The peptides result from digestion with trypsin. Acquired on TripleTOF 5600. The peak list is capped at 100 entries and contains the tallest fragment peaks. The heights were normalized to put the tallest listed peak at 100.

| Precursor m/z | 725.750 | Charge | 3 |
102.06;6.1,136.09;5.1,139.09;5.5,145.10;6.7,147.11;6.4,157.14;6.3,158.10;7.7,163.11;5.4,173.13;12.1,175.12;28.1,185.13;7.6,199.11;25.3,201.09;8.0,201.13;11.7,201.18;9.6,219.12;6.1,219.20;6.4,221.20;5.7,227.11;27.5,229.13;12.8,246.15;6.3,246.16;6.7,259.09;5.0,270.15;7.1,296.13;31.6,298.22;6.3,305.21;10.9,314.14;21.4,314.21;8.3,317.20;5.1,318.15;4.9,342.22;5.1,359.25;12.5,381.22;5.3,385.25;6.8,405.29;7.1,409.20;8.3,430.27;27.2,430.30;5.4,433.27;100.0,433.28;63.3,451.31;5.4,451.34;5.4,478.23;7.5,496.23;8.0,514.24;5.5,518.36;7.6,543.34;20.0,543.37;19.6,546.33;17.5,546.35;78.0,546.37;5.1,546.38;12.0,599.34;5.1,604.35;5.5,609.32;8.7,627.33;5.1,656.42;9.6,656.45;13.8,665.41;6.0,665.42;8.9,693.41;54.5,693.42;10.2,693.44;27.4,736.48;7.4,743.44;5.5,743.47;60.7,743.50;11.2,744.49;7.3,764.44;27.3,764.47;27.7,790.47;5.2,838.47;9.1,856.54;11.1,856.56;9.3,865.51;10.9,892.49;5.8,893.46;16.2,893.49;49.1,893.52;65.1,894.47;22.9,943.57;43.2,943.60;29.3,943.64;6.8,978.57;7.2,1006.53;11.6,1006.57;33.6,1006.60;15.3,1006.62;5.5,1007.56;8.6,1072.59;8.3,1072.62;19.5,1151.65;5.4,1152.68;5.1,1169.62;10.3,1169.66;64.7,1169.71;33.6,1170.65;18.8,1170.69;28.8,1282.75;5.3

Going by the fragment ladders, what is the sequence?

Precursor record: m/z 725.750 | charge 3+ | neutral mass 2174.228 Da.

y series, read from the C-terminus, starting from water plus a proton (19.018):
y2 246.15: +227.13 = possibly A + R, or L/I + N, or Q + V
y3 359.25: +113.10 = L/I
y4 430.27: +71.02 = A
y5 543.37: +113.10 = L/I
y6 656.45: +113.08 = L/I
y7 743.47: +87.02 = S
y8 856.56: +113.09 = L/I
y9 943.60: +87.04 = S
y10 1072.62: +129.02 = E
y12 1282.75: +210.13 = possibly L/I + P
MH+ minus the last y ion: 892.49 = an open gap

We read the b series from the N-terminus, starting from a proton (1.007):
b1 433.27: +432.26 = Q with the terminal +304.21
b2 546.35: +113.08 = L/I
b3 693.42: +147.07 = F
b4 764.47: +71.05 = A
b5 893.52: +129.05 = E
b6 1006.60: +113.08 = L/I

From b 1006.60, y 1072.62 and the neutral mass: 97.02 = P

From these steps alone: [iTRAQ8plex]-QLFAELPESLSLLAL(227.13 Da). Any L could be I.

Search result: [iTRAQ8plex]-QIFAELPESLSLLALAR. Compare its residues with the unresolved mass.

227.13 Da is AR, whose residues add up to 227.138.
Total: 2174.262 Da calculated, 2174.228 Da from the precursor.

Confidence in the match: secure
Interpreted peaks: 246.15 y2, 359.25 y3, 430.27 y4, 543.37 y5, 656.45 y6, 743.47 y7, 856.56 y8, 943.60 y9, 1072.62 y10, 1169.71 y11, 1282.75 y12, 433.27 b1, 546.35 b2, 693.42 b3, 764.47 b4, 893.52 b5, 1006.60 b6, 229.13 y2-NH3, 1152.68 y11-NH3, 518.36 a2, 665.42 a3, 865.51 a5, 627.33 int. PESLSL